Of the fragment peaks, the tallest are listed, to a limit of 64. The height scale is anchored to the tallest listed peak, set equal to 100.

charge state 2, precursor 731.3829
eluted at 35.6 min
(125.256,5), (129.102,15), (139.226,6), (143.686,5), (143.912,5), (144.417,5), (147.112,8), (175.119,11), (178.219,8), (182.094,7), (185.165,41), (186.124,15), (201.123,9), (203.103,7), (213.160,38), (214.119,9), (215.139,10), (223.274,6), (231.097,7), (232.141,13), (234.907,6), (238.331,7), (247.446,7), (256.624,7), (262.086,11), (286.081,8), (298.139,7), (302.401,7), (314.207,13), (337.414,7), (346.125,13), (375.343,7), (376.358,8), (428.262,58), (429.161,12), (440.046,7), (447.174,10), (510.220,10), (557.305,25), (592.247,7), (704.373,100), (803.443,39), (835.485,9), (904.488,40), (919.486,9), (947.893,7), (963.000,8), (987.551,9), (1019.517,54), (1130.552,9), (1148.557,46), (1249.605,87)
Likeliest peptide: VLTEDTVFEPVGR, confident, 99%
Mods: none; Chemical formula: C65H104N16O22; Explained intensity: 71%; Bonds covered: 10 of 12; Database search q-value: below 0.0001; Protein's organism: Flavobacterium johnsoniae; Neutral mass: 1460.751 Da
Marked peaks: 175.119 -> y1 +R | 232.141 -> y2 +G | 428.262 -> y4 +PV | 557.305 -> y5 +E | 704.373 -> y6 +F | 803.443 -> y7 +V | 904.488 -> y8 +T | 1019.517 -> y9 +D | 1148.557 -> y10 +E | 1249.605 -> y11 +T | 213.160 -> b2 +VL | 314.207 -> b3 +T | 1130.552 -> y10-H2O | 185.165 -> a2 | 201.123 -> internal TV | 203.103 -> internal TE-CO | 215.139 -> internal LT | 231.097 -> internal TE | 346.125 -> internal TED | 447.174 -> internal TEDT

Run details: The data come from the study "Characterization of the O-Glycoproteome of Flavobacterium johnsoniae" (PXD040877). Species: Flavobacterium johnsoniae UW101. The sample: strain: UW101; extract: SDS-PAGE gel bands, trypsin digest. Proteolytic enzyme: trypsin. Run on Orbitrap Fusion Lumos.